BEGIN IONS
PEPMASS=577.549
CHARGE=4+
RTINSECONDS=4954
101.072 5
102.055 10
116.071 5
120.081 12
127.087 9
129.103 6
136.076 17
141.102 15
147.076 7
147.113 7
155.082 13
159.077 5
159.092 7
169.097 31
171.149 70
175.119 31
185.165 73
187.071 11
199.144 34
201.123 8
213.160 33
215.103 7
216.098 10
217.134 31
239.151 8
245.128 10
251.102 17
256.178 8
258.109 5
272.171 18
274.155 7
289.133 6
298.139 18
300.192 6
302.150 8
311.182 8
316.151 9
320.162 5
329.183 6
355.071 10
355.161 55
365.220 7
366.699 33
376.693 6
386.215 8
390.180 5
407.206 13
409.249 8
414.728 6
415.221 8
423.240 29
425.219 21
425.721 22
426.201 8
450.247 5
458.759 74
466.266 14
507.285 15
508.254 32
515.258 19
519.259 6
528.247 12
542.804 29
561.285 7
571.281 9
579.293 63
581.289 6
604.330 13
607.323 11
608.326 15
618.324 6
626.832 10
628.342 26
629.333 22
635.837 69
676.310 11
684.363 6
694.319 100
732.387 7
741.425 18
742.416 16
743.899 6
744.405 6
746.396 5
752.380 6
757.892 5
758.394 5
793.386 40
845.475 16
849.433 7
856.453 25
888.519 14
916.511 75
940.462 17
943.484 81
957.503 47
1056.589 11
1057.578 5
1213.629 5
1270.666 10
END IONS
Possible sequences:
1) VRPNHQLAPAEGPFVDATTMR | firm, 99%
Molecular formula: C100H159N31O30S | Theoretical neutral mass: 2306.1590 Da | Share of listed intensity explained: 56% | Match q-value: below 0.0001 | Measured neutral mass: 2306.167 Da | Stretches of unproven order: V1-R2, P3-H5, T19-M20
Annotated peaks:
mz,ion
175.12,y1
407.21,y3
508.25,y4
579.29,y5
694.32,y6
793.39,y7
940.46,y8
519.26,y9^2
256.18,b2
604.33,b5
732.39,b6
366.70,b6^2
845.48,b7
423.24,b7^2
916.51,b8
458.76,b8^2
507.29,b9^2
542.80,b10^2
607.32,b11^2
1270.67,b12
635.84,b12^2
684.36,b13^2
757.89,b14^2
289.13,y2-17
390.18,y3-17
561.29,y5-18
676.31,y6-18
239.15,b2-17
120.08,b2-17^2
450.25,b4-17
414.73,b7-17^2
626.83,b12-18^2
888.52,a8
127.09,internal-GP-28
141.10,internal-AP-28
155.08,internal-GP
159.08,internal-EG-28
169.10,internal-AP
187.07,internal-EG
215.10,internal-VD
217.13,internal-PF-28
245.13,internal-PF
258.11,internal-AEG
298.14,internal-PAE
302.15,internal-GPF
355.16,internal-PAEG
101.07,immonium Q
102.06,immonium E
758.39,b14^2 isotope

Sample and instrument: Organism: Chlamydomonas reinhardtii. Sample conditions: strain: 21gr (CC-1690, mt+); genotype: wild type; material: cilia. Cleavage enzyme: trypsin. Acquisition details: instrument Q Exactive HF, fragmentation HCD.